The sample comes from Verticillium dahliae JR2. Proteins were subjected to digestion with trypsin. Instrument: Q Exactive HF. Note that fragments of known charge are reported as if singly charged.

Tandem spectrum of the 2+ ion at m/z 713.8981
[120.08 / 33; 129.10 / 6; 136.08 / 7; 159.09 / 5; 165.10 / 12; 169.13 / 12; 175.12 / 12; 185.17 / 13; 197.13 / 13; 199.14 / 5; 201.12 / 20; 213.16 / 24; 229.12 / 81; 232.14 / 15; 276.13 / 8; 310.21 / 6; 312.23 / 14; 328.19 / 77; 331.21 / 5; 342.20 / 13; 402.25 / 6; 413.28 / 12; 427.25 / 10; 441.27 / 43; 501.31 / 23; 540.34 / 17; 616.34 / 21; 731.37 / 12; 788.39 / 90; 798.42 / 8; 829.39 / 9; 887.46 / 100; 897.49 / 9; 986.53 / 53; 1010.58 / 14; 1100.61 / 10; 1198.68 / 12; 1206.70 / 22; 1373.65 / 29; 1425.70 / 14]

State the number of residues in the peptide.
14 residues in total.

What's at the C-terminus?
Residue: arginine (R).

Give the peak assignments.
175.12 = y1 +R, 232.14 = y2 +G, 331.21 = y3 +V, 402.25 = y4 +A, 501.31 = y5 +V, 616.34 = y6 +D, 731.37 = y7 +D, 788.39 = y8 +G, 887.46 = y9 +V, 986.53 = y10 +V, 1198.68 = y12 +VL, 229.12 = b2 +VE, 328.19 = b3 +V, 441.27 = b4 +L, 540.34 = b5 +V, 201.12 = a2, 413.28 = a4, 185.17 = internal-VL-CO, 199.14 = internal-VV, 213.16 = internal-VL, 312.23 = internal-VLV, 342.20 = internal-EVL

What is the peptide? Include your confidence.
VEVLVVGDDVAVGR
How sure: 0.99

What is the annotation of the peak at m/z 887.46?
m/z 887.46 is y9: the last 9 residues (VGDDVAVGR), charge 1+.

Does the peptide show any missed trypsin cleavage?
None.

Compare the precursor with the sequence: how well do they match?
Theory gives m/z 713.8986; the error is then -0.8 ppm.

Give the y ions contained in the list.
y1, y2, y3, y4, y5, y6, y7, y8, y9, y10 and y12.